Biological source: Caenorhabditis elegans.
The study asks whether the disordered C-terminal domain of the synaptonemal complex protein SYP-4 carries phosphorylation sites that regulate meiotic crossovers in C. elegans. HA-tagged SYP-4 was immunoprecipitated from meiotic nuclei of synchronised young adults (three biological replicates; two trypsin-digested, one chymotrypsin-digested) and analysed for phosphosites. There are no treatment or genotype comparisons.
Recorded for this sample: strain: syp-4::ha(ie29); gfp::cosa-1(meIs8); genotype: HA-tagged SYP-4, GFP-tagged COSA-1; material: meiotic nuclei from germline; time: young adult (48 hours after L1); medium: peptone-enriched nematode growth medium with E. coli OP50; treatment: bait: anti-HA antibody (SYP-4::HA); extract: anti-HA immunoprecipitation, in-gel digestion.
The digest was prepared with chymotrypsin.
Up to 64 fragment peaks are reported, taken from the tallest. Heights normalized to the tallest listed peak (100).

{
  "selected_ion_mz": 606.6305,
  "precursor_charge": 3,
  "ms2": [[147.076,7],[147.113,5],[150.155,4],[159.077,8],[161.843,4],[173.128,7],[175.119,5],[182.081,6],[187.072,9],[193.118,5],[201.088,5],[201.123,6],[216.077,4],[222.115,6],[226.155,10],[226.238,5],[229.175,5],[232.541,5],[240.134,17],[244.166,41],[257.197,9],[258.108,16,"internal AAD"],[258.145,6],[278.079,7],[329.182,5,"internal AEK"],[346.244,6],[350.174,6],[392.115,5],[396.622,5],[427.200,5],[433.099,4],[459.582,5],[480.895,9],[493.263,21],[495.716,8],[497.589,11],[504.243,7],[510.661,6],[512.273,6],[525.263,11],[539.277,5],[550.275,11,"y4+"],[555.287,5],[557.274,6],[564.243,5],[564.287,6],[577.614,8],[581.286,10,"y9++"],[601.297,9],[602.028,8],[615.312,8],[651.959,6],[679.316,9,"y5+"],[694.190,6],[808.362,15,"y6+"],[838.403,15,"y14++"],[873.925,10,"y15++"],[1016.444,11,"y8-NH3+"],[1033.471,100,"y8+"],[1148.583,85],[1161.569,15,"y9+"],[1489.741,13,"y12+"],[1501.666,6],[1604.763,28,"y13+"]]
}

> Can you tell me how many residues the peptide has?
Its length is 16 residues.

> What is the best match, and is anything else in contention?
AAADAEKKPQEERNNF
Confidence: 99%
Lower-ranked matches: nothing close

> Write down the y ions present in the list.
y4, y5, y6, y8, y9, y12, y13, y14 and y15.

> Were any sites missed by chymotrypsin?
None present.

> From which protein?
Nucleolar protein 9 (CELE_ZK792.5, Q23591), residues 26 to 41.

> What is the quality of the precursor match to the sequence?
Calculated m/z 606.6307 implies an error of -0.4 ppm.